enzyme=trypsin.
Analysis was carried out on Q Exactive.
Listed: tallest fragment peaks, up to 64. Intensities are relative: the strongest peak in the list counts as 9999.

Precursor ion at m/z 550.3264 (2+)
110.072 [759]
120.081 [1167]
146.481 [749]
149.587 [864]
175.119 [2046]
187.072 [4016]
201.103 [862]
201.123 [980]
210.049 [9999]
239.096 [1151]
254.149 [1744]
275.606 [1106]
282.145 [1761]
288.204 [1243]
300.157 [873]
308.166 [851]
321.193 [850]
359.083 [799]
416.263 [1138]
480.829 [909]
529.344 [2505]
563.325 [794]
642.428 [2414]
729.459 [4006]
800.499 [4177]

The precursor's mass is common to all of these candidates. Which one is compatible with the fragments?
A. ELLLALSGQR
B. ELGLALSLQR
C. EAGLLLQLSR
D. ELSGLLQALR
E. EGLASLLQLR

EGLASLLQLR, candidate E. For the b and y ions, the match counts are 1 for A, 4 for B, 2 for C, 2 for D and 9 for E.

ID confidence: almost certain, 99%
Matched peaks: 175.119 -> y1; 288.204 -> y2; 416.263 -> y3; 529.344 -> y4; 642.428 -> y5; 729.459 -> y6; 800.499 -> y7; 187.072 -> b2; 300.157 -> b3; 282.145 -> b3-H2O; 201.123 -> internal SL